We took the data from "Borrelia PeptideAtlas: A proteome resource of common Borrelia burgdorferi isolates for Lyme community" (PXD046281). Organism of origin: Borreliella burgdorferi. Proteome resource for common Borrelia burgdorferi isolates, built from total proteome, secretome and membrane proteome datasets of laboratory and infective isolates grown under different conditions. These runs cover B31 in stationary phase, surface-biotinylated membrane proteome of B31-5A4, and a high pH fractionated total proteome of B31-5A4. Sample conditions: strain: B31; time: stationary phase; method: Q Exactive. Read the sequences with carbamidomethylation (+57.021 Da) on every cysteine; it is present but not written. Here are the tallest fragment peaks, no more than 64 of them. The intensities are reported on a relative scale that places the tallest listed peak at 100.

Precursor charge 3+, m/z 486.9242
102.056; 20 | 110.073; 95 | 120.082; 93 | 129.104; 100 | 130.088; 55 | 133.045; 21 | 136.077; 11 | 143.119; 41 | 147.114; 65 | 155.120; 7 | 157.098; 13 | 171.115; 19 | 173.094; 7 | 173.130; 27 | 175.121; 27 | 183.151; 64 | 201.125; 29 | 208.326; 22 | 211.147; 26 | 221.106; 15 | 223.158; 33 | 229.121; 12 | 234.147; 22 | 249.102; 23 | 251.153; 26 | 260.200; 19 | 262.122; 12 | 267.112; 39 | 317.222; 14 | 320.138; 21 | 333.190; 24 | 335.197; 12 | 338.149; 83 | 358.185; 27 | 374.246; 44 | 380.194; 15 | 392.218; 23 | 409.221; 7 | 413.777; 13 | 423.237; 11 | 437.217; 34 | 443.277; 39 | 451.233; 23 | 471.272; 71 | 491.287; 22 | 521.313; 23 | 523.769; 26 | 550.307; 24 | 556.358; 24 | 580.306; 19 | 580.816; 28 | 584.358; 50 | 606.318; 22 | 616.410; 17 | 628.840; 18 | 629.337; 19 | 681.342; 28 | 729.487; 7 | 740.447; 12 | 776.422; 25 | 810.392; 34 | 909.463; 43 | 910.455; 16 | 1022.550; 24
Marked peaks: 147.11 (y1) | 260.20 (y2) | 317.22 (y3) | 374.25 (y4) | 521.31 (y5) | 681.34 (y6) | 810.39 (y7) | 909.46 (y8) | 1022.55 (y9) | 580.31 (y10^2) | 171.12 (b2) | 437.22 (b4) | 550.31 (b5) | 129.10 (y1-H2O) | 130.09 (y1-NH3) | 143.12 (a2) | 409.22 (a4) | 262.12 (int FGG) | 320.14 (int AEH-H2O) | 338.15 (int AEH) | 380.19 (int EHI) | 451.23 (int AEHI) | 102.06 (imm(E)) | 110.07 (imm(H)) | 120.08 (imm(F)) | 133.05 (imm(C(cam))) | 580.82 (y10^2 iso1) | 910.46 (y8 iso1)
Shortlist:
1) VAEHIVECFGGIK	99%
Chemical formula: C65H103N17O19S
Precursor mass error: +11.7 ppm
Share of listed intensity explained: 54%